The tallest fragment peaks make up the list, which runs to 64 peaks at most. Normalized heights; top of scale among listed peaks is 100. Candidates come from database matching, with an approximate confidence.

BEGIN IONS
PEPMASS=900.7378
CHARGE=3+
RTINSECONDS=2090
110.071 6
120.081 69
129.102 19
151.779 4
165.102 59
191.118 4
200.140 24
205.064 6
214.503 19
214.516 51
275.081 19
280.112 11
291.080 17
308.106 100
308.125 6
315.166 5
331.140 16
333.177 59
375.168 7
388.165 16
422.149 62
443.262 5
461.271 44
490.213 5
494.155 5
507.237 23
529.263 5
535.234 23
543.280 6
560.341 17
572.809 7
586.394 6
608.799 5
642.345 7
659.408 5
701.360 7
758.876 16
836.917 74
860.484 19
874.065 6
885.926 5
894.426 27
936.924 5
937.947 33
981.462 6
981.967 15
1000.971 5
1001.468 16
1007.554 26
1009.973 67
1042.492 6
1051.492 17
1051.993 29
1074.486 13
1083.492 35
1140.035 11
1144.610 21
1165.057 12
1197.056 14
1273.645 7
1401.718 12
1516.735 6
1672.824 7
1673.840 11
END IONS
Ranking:
1. FC[Carbamidomethyl]NIM[Oxidation]GSSN[Deamidated]GVDQEHFSNVVKGEK (99%)
PTMs: carbamidomethylation on C2, oxidation on M5 and deamidation on N9
Error: -1.5 ppm
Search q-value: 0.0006
Precursor neutral mass: 2699.192 Da
Order taken from the database: F1-C2, G10-V11, S17-N18, G22-K24
Identified fragments: 333.177 -> y3, 461.271 -> y4, 560.341 -> y5, 659.408 -> y6, 860.484 -> y8, 1007.554 -> y9, 1144.610 -> y10, 572.809 -> y10(2+), 1273.645 -> y11, 1401.718 -> y12, 701.360 -> y12(2+), 1516.735 -> y13, 758.876 -> y13(2+), 1672.824 -> y15, 836.917 -> y15(2+), 894.426 -> y16(2+), 937.947 -> y17(2+), 981.462 -> y18(2+), 1009.973 -> y19(2+), 1083.492 -> y20(2+), 1140.035 -> y21(2+), 1197.056 -> y22(2+), 308.106 -> b2, 422.149 -> b3, 535.234 -> b4, 129.102 -> y1-18, 315.166 -> y3-18, 443.262 -> y4-18, 885.926 -> y16-17(2+), 1000.971 -> y19-18(2+), 1001.468 -> y19-17(2+), 1051.492 -> y20-64(2+), 1074.486 -> y20-18(2+), 1165.057 -> y22-64(2+), 280.112 -> a2, 507.237 -> a4, 205.064 -> internal M[Oxidation]G, 275.081 -> internal C[Carbamidomethyl]N, 375.168 -> internal NIM[Oxidation], 388.165 -> internal C[Carbamidomethyl]NI, 110.071 -> immonium H, 120.081 -> immonium F, 1051.993 -> y20-64(2+) M+1, 1673.840 -> y15 M+1

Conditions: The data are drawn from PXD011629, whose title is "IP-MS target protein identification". Recorded for this sample: material: SDS-PAGE gel band of immunoprecipitate; treatment: immunoprecipitation with monoclonal antibody; extract: antibody pull-down, in-gel digest. The protein sample was treated with trypsin for digestion. The experiment used HCD for fragmentation.